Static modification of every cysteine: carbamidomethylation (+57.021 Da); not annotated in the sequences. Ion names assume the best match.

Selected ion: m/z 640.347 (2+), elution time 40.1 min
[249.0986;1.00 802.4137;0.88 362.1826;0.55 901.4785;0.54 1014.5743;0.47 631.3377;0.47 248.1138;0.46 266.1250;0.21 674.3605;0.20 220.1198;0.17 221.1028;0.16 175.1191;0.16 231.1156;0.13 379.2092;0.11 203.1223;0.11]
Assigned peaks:
  175.1191 y(1)
  248.1138 b(2)-H2O
  249.0986 b(2)-NH3
  266.1250 b(2)
  362.1826 b(3)-NH3
  379.2092 b(3)
  631.3377 precursor-H2O++
  674.3605 y(7)
  802.4137 y(8)
  901.4785 y(9)
  1014.5743 y(10)
Proposed sequence: QHLVQGSVNAAR, probability 90%
Modified residues: none
Elemental formula: C53H90N20O17
Intensity explained: 90%
Cleavages seen: 5 of 11
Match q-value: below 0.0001
Protein match: Oxidoreductase, Gfo/Idh/MocA family (SPO0852, Q5LV50)
Protein positions: 287-298
Protein's organism: Ruegeria pomeroyi
Observed mass: 1278.679 Da
Order taken from the database: Q1-H2, G6-A11

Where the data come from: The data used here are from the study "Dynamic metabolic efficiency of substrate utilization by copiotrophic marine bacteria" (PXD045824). Species listed for the study: Alteromonas macleodii and Ruegeria pomeroyi DSS-3. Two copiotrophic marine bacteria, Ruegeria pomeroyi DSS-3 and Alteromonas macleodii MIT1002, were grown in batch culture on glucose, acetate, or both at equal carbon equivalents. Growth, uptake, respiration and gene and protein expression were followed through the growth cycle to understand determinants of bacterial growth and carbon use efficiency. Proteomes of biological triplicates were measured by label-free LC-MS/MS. Conditions of this sample: strain: DSS-3; material: cells; medium: acetate. Protease for the digest: trypsin. Instrument of acquisition: Orbitrap Fusion.